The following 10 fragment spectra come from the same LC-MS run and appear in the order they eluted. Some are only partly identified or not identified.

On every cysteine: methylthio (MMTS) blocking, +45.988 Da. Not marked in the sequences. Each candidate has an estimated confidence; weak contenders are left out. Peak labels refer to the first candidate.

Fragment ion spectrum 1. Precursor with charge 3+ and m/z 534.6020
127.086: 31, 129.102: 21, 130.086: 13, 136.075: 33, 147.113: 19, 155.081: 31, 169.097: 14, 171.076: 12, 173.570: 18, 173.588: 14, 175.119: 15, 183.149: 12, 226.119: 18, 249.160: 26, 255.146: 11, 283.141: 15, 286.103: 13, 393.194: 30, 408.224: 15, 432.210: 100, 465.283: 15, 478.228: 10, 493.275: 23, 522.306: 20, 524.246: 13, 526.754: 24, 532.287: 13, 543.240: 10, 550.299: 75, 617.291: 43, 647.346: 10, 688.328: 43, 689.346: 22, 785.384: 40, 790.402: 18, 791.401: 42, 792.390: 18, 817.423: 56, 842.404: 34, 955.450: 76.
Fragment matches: 129.102 [y1-H2O] | 130.086 [y1-NH3] | 136.075 [immonium Y] | 147.113 [y1] | 478.228 [b9(2+)] | 647.346 [y6] | 792.390 [b8] | 955.450 [b9]
Best match: KYSGGVAEYRASEGK
Confidence: 0.60
Measured neutral mass: 1600.784 Da

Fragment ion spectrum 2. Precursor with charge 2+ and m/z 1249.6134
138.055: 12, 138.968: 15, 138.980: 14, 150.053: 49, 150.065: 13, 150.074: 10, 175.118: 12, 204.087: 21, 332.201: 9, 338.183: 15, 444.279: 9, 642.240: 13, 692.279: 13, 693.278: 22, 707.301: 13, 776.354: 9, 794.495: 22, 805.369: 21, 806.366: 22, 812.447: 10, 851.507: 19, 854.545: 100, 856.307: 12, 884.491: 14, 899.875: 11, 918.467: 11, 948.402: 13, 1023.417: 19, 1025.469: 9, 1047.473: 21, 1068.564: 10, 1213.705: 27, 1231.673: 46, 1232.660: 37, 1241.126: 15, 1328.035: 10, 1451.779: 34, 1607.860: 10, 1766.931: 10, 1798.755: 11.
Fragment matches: 175.118 [y1] | 948.402 [b9] | 1047.473 [b10] | 1241.126 [precursor-NH3(2+)] | 1451.779 [y13] | 1607.860 [y15]
Best match: MAEYTHSAGVPSLNAALMHTLQR
Confidence: 0.60
Measured neutral mass: 2497.212 Da

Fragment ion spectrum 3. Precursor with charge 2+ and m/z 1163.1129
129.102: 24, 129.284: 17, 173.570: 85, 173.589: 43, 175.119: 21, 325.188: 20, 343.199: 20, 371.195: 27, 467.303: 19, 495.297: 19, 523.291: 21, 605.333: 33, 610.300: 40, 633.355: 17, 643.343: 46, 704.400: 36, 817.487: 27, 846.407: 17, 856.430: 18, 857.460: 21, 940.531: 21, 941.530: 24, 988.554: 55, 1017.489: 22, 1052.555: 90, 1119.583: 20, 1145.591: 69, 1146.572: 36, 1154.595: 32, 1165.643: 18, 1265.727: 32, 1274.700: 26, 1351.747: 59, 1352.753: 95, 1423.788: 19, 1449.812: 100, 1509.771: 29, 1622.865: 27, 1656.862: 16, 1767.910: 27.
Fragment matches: 175.119 [y1] | 633.355 [y11(2+)] | 643.343 [y5] | 857.460 [y7] | 1154.595 [precursor-NH3(2+)] | 1265.727 [y11] | 1352.753 [y12] | 1449.812 [y13]
Best match: GTTVTVTTDPSPPTITIPEELR
Confidence: 0.90
Elemental formula: C101H169N25O37
Calculated mass: 2324.2111 Da
Measured neutral mass: 2324.211 Da
Probable second peptide in the scan: VKDVYVITDQIPVFVTM(+15.99)SQK (2+, m/z 1163.62): 343.199 [b3] | 605.333 [b5] | 704.400 [b6] | 817.487 [b7] | 856.430 [y7] | 1052.555 [y9] | 1274.700 [b11] | 1509.771 [y13]

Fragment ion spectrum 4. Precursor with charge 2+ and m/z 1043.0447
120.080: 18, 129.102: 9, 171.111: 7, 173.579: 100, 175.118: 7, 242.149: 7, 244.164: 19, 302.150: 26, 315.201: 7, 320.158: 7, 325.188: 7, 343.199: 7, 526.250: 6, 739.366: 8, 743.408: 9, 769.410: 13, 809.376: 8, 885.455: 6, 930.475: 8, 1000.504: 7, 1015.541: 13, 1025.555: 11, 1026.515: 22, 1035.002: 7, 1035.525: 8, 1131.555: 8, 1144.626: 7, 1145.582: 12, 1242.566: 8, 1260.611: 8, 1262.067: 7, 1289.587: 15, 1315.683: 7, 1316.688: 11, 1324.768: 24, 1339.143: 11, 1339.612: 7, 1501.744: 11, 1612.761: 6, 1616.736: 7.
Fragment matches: 129.102 [y1-H2O] | 171.111 [b2] | 242.149 [b3] | 315.201 [a4] | 325.188 [b4-H2O] | 343.199 [b4] | 1145.582 [y11] | 1315.683 [y13] | 1316.688 [y13 13C] | 1501.744 [y15] | 1612.761 [y16-NH3]
Best match: AVATLQGEGLSVTGIVCHVGK
Confidence: 0.90
Elemental formula: C89H153N25O28S2
Calculated mass: 2084.0758 Da
Measured neutral mass: 2084.075 Da

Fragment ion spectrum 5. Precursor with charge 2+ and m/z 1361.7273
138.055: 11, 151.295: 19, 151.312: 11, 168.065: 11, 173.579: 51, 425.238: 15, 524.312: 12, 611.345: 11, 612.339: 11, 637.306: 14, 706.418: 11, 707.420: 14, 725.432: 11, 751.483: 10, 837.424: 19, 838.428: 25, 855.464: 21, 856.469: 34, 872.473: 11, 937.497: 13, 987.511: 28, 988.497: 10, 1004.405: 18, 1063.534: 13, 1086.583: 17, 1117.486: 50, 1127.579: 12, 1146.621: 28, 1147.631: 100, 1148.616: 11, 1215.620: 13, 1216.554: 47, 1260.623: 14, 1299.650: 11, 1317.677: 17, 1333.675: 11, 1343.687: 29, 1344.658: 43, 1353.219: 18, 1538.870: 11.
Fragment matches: 751.483 [b7] | 1086.583 [b20-H2O(2+)] | 1127.579 [y11] | 1353.219 [precursor-NH3(2+)] | 1538.870 [b13]
Best match: IPIGTLRPYLNWNGPPASLEEAVSK
Confidence: 0.60
Measured neutral mass: 2721.440 Da

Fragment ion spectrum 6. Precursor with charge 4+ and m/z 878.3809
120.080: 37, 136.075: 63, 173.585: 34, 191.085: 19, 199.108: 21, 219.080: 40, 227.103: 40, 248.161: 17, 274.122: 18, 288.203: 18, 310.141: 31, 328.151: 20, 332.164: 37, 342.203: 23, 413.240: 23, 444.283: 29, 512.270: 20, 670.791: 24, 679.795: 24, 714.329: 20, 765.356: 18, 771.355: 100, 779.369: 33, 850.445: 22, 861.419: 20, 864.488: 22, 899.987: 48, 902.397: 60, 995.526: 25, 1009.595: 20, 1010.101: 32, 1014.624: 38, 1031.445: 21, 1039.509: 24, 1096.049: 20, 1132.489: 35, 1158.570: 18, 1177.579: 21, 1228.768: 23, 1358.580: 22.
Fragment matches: 120.080 [immonium F] | 136.075 [immonium Y] | 191.085 [a2] | 199.108 [internal PE-CO] | 219.080 [b2] | 227.103 [internal PE] | 248.161 [y2] | 310.141 [internal PET-H2O] | 328.151 [internal PET] | 332.164 [b3] | 512.270 [y4] | 670.791 [y12-H2O(2+)] | 679.795 [y12(2+)] | 714.329 [y6] | 771.355 [y7] | 902.397 [y8] | 1031.445 [y9] | 1132.489 [y10] | 1358.580 [y12]
Best match: SMLFMQWGQIVDHDMDFAPETEMGSDTYTK
Confidence: 0.90
Elemental formula: C153H224N36O51S4
Calculated mass: 3509.4924 Da
Measured neutral mass: 3509.494 Da

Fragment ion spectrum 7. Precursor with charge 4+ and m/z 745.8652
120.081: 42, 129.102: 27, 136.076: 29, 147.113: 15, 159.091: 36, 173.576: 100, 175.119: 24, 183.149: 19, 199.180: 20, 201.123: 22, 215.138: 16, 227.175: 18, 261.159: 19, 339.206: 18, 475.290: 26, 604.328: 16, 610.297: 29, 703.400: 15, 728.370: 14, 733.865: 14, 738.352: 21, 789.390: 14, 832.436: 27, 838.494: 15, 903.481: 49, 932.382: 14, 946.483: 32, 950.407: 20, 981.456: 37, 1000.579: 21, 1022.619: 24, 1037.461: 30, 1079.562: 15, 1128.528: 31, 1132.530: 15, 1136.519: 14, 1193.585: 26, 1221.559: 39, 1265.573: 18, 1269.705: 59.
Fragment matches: 120.081 [immonium F] | 136.076 [immonium Y] | 159.091 [immonium W] | 175.119 [y1] | 339.206 [internal PLQ] | 610.297 [y5] | 733.865 [y12(2+)] | 738.352 [y6] | 932.382 [b8] | 981.456 [y8] | 1128.528 [y9]
Best match: YGPENEQNLLWGLPLQFGWQYQSGR
Confidence: 0.90
Elemental formula: C138H194N36O39
Calculated mass: 2979.4304 Da
Measured neutral mass: 2979.432 Da

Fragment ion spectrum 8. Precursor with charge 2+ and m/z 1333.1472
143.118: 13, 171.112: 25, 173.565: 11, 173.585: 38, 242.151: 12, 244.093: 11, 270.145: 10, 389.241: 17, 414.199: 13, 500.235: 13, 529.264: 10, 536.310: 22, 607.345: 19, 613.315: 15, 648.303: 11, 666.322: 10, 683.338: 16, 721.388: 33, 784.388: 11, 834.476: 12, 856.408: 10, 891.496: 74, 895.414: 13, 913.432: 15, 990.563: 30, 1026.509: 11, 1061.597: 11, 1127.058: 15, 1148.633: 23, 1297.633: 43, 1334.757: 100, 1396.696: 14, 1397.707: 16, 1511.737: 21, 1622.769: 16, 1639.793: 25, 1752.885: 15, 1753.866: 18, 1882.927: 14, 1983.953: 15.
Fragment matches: 143.118 [a2] | 171.112 [b2] | 242.151 [internal IQ] | 244.093 [internal EN] | 270.145 [internal PTA] | 389.241 [y3] | 414.199 [b4] | 500.235 [internal PTATE] | 536.310 [y4] | 607.345 [y5] | 666.322 [b7-NH3] | 683.338 [b7] | 721.388 [y6] | 784.388 [b8] | 834.476 [y7] | 891.496 [y8] | 895.414 [b9-H2O] | 913.432 [b9] | 990.563 [y9] | 1026.509 [b10] | 1061.597 [y10] | 1148.633 [y11] | 1297.633 [y12] | 1396.696 [y13] | 1397.707 [y13 13C] | 1511.737 [y14] | 1622.769 [y15-NH3] | 1639.793 [y15] | 1752.885 [y16]
Best match: AVENPTATEIQDVCSAVGLNAFLEK
Confidence: 0.99
Elemental formula: C114H185N29O40S2
Calculated mass: 2664.2775 Da
Measured neutral mass: 2664.280 Da

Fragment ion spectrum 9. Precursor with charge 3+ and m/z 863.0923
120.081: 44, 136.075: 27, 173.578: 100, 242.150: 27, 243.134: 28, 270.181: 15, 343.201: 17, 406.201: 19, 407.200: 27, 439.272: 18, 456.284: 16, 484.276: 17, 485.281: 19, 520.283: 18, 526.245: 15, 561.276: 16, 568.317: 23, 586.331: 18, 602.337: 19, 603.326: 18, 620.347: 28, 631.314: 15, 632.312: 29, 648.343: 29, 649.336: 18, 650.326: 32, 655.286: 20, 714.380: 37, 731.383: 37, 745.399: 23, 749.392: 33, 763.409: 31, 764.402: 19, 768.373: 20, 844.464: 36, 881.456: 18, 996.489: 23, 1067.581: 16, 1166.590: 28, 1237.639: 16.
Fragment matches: 120.081 [immonium F] | 136.075 [immonium Y] | 242.150 [internal AGL] | 270.181 [b3] | 526.245 [y4] | 655.286 [y5] | 768.373 [y6] | 881.456 [y7] | 996.489 [y8] | 1166.590 [y10] | 1237.639 [y11]
Best match: GVILTSECPGIFSAGLDLLEMYGR
Confidence: 0.90
Elemental formula: C114H183N27O35S3
Calculated mass: 2586.2532 Da
Measured neutral mass: 2586.255 Da

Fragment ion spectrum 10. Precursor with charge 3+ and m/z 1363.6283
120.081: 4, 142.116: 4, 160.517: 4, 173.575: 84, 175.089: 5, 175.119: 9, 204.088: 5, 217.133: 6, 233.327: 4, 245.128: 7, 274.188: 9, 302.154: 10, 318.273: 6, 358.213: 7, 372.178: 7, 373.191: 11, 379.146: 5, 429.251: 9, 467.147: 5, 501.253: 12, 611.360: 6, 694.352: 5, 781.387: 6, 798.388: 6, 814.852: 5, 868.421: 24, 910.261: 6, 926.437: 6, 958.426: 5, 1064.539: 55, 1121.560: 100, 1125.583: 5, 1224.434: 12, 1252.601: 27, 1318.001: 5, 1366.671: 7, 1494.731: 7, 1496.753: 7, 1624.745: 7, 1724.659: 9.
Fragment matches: 120.081 [immonium F] | 175.089 [a2] | 175.119 [y1] | 217.133 [internal PF-CO] | 245.128 [internal PF] | 274.188 [y2] | 302.154 [b3] | 358.213 [internal PFL] | 372.178 [internal LEE] | 373.191 [b4] | 429.251 [internal PFLA] | 501.253 [b5] | 694.352 [y6] | 781.387 [y7] | 798.388 [b8] | 868.421 [y8] | 926.437 [b9] | 1064.539 [y10] | 1121.560 [y11] | 1125.583 [y21-H2O(2+)] | 1224.434 [b11] | 1252.601 [y12] | 1494.731 [y14] | 1724.659 [b16]
Best match: AMVAQPAEQCCGESVQPFLASILEELMGPVSSGFSEVR
Confidence: 0.90
Elemental formula: C174H278N44O57S6
Calculated mass: 4087.8532 Da
Measured neutral mass: 4087.863 Da

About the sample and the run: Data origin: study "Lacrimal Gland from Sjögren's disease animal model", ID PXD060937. The sample originates from Mus musculus. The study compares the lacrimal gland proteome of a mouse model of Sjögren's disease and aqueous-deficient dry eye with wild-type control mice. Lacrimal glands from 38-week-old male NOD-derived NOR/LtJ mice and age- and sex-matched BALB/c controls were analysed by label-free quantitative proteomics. Digest: trypsin. Run on Orbitrap Fusion ETD, fragmented with HCD.